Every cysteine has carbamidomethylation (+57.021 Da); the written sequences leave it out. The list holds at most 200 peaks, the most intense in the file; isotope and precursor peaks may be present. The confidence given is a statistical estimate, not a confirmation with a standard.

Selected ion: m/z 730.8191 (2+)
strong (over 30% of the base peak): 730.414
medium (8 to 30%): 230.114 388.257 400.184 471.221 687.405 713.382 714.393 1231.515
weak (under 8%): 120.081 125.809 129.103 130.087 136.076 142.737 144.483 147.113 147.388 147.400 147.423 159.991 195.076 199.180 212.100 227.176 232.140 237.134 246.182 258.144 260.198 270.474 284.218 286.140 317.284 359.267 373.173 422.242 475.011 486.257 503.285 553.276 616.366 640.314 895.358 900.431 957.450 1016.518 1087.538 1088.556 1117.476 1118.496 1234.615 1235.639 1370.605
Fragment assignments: 1231.515 y10, 230.114 b2, 957.450 y8, 900.431 y7, 147.113 y1, 120.081 imm F, 1117.476 y9, 640.314 y5, 553.276 y4, 422.242 y3, 258.144 y2-NH3, 129.103 y1-H2O, 212.100 b2-H2O, 130.087 y1-NH3, 136.076 imm Y
Candidate sequences:
- TQNCGPYSMFQK [99%]
Monoisotopic mass: 1459.6224 Da; Precursor error: +0.8 ppm; Share of listed intensity explained: 16%; Backbone bonds with an ion: 8 of 11; Protein: Glutamine-dependent NAD(+) synthetase (LOC113508446, A0A7E5X3T0); Location: 607-618; Taxon: Trichoplusia ni

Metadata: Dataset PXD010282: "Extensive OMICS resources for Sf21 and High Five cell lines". The study covers Spodoptera frugiperda and Trichoplusia ni. Proteins were subjected to digestion with trypsin. Where isotope peaks gave a fragment's charge, it was converted to its singly charged m/z.